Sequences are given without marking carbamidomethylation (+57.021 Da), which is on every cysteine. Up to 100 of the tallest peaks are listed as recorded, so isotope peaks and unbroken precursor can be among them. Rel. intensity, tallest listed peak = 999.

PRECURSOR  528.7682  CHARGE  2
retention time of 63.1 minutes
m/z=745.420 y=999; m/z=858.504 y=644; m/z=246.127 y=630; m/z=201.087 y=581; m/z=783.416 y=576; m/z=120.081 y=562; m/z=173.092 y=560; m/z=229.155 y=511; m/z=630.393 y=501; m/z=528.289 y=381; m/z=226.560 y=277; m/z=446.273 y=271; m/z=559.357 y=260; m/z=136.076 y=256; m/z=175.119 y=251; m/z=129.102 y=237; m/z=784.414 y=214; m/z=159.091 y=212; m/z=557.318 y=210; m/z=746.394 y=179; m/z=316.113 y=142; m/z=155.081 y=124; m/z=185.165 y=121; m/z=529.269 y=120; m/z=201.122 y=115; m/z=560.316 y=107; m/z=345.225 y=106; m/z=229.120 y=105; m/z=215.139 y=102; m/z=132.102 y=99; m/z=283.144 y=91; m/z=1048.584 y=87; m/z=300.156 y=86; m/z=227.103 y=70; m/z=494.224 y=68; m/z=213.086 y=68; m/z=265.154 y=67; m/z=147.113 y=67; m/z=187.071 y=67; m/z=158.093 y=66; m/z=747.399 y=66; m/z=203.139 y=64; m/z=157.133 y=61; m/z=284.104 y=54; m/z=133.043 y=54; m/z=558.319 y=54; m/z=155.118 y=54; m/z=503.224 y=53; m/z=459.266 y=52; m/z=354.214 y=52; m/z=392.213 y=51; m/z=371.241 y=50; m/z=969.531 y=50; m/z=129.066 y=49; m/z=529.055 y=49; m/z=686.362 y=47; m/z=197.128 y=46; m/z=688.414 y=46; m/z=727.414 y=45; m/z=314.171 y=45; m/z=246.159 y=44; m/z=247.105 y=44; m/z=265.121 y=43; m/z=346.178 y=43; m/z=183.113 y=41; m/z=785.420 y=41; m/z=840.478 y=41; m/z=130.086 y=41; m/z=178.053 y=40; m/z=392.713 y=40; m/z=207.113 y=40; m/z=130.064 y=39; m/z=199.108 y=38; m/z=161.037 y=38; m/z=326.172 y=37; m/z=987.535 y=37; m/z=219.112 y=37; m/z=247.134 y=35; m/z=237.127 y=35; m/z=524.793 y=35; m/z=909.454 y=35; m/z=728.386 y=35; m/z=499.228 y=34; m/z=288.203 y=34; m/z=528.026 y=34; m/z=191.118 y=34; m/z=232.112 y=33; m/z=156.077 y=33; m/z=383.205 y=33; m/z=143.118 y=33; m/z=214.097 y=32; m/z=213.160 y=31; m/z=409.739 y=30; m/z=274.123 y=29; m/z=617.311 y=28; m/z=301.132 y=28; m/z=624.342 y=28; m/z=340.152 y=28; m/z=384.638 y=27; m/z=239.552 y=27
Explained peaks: y1 +R at 175.119 | y3 +PV at 371.241 | y4 +W at 557.318 | y5 +E at 686.362 | y6 +P at 783.416 | y6++ at 392.213 | b2 +CI at 274.123 | y1-NH3 at 158.093 | y3-NH3 at 354.214 | y6-H2O++ at 383.205 | a1 at 133.043 | a2 at 246.127 | W immonium at 159.091 | y6++ iso1 at 392.713 | y4 iso1 at 558.319 | y6 iso1 at 784.414 | y6 iso2 at 785.420
Call: CIPEWPVR, 0.98
Mods: only the fixed ones
Formula: C48H73N13O12S
Calculated monoisotopic mass: 1055.5222 Da
Share of listed intensity explained: 21%
Cleavages seen: 5 of 7
Protein: Translation initiation factor IF-2 (infB, A0ABX5QTG2)
Residues: 344-351
Organism: Fervidobacterium changbaicum
Order taken from the database: C1-I2, P6-V7

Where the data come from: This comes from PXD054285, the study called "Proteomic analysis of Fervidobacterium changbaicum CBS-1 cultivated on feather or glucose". In terms of species, the sample is from Fervidobacterium changbaicum. Experimental condition: strain: CBS-1; genome: CP026721. Protein cleavage by trypsin. For these measurements the instrument was Orbitrap Exploris 480.